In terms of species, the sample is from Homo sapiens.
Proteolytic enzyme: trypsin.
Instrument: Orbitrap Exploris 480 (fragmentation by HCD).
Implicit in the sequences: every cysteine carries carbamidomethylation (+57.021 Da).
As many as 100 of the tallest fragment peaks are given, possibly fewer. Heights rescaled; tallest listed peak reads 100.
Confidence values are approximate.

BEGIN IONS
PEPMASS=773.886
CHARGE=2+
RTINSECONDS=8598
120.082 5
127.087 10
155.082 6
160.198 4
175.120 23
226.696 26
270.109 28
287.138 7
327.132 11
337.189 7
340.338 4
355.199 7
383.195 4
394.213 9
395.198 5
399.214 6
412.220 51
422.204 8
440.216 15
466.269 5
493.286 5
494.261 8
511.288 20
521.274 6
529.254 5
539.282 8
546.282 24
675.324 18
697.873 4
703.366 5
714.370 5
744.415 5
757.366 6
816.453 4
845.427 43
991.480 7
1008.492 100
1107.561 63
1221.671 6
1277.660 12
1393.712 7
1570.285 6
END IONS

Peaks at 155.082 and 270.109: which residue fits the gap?
The gap amounts to 115.027; the matching residue is aspartate (D) at residue mass 115.027.

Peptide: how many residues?
14 amino acid residues.

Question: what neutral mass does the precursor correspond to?
A neutral mass of 1545.757 Da follows from (m/z − 1.00728) × 2.

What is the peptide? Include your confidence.
GPDGLVYAVEFSHR - secure

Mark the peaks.
- 175.120: y1
- 399.214: y3
- 546.282: y4
- 675.324: y5
- 845.427: y7
- 1008.492: y8
- 1107.561: y9
- 1277.660: y11
- 155.082: b2
- 270.109: b3
- 327.132: b4
- 440.216: b5
- 539.282: b6
- 529.254: y4-NH3
- 757.366: y6-NH3
- 991.480: y8-NH3
- 422.204: b5-H2O
- 521.274: b6-H2O
- 127.087: a2
- 412.220: a5
- 511.288: a6
- 383.195: int(PDGL)
- 120.082: imm F

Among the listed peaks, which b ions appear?
b2, b3, b4, b5 and b6.

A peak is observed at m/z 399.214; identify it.
That peak, m/z 399.214, is y3: the last 3 residues (SHR), charge 1+.

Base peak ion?
That's y8 at m/z 1008.492, in other words the last 8 residues (YAVEFSHR), charge 1+.